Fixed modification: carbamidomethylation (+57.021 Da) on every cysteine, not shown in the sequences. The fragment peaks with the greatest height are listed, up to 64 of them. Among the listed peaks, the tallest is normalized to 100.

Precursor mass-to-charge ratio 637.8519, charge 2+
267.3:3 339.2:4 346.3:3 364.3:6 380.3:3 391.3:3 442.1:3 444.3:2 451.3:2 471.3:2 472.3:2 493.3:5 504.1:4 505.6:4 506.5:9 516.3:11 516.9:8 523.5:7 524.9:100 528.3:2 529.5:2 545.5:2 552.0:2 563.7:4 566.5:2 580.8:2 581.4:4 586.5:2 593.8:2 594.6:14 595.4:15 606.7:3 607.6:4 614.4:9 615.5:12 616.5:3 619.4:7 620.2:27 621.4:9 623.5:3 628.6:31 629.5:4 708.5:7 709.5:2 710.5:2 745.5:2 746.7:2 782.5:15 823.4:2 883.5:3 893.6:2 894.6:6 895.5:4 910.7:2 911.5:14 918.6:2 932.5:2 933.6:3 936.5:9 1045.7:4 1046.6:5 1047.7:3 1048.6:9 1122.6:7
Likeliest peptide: LIHEGCLLWK[Label:13C(6)]
Confidence in the match: 99%
Modified residues: a heavy SILAC label on K10
Monoisotopic mass: 1273.6948 Da
Share of listed intensity explained: 51%
Bonds covered: 7 of 9
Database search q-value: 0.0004
Protein: Rho guanine nucleotide exchange factor 2 (Arhgef2, Q60875)
Location: 474-483
Taxon: Mus musculus
Residues the ladder does not order: G5-L7
Labelled peaks:
267.3 3 n/a
339.2 4 y_2
346.3 3 b_3-H2O
364.3 6 b_3
380.3 3 n/a
391.3 3 n/a
442.1 3 n/a
444.3 2 n/a
451.3 2 n/a
471.3 2 n/a
472.3 2 n/a
493.3 5 b_4
504.1 4 n/a
505.6 4 n/a
506.5 9 n/a
516.3 11 y_8-H2O 2+ or y_8-NH3 2+
516.9 8 n/a
523.5 7 n/a
524.9 100 y_8 2+
528.3 2 n/a
529.5 2 n/a
545.5 2 n/a
552.0 2 n/a
563.7 4 n/a
566.5 2 n/a
580.8 2 n/a
581.4 4 y_9 2+
586.5 2 n/a
593.8 2 n/a
594.6 14 n/a
595.4 15 n/a
606.7 3 n/a
607.6 4 n/a
614.4 9 n/a
615.5 12 n/a
616.5 3 n/a
619.4 7 n/a
620.2 27 n/a
621.4 9 n/a
623.5 3 n/a
628.6 31 p-H2O 2+
629.5 4 n/a
708.5 7 y_5-NH3
709.5 2 y_5-NH3 iso1
710.5 2 n/a
745.5 2 n/a
746.7 2 n/a
782.5 15 y_6
823.4 2 b_7
883.5 3 n/a
893.6 2 y_7-H2O
894.6 6 n/a
895.5 4 n/a
910.7 2 n/a
911.5 14 y_7
918.6 2 b_8-H2O
932.5 2 n/a
933.6 3 n/a
936.5 9 b_8
1045.7 4 n/a
1046.6 5 n/a
1047.7 3 n/a
1048.6 9 y_8
1122.6 7 b_9

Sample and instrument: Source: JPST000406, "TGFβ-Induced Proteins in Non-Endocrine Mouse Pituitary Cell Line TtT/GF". The sample originates from Mus musculus. Peptides were generated by digestion with trypsin. Instrument used: LTQ Orbitrap. Fragment masses are of low resolution, good to about 0.5 m/z.